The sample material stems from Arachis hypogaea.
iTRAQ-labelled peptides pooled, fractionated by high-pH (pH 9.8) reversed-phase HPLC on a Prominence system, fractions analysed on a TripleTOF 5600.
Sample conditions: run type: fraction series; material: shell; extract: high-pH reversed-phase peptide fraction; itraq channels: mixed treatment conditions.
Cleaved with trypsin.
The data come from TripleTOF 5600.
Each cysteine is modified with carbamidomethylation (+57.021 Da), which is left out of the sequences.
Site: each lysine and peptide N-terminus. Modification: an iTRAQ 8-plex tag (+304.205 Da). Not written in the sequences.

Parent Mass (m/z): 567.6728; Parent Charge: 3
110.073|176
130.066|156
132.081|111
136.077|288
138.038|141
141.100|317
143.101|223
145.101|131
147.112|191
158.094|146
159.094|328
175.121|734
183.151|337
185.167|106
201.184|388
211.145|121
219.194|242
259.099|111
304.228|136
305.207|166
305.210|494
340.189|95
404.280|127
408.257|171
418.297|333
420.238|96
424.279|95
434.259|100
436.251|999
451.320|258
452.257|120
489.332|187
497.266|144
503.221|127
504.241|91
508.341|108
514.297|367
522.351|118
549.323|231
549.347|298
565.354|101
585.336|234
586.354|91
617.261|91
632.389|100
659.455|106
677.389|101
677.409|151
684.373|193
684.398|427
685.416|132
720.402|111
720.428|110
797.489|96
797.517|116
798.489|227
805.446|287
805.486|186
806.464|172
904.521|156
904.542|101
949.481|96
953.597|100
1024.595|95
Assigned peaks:
- 158.09: y1-NH3
- 175.12: y1
- 305.21: intact tag
- 340.19: int PIE
- 408.26: a1
- 436.25: b1
- 497.27: y4-NH3
- 514.30: y4
- 549.35: b2
- 585.34: y5
- 677.39: b3
- 684.40: y6
- 797.49: y7
- 805.45: b5
- 904.52: b6
- 953.60: y9
- 1024.60: y10
Plausible peptides:
1) MIQAGVLVAPIER [99%]
Mods: only the fixed ones
Formula: C69[13C]7H133N20[15N]O20S
Share of listed intensity explained: 39%
Bond coverage: 10 of 12
Taxon: Arachis hypogaea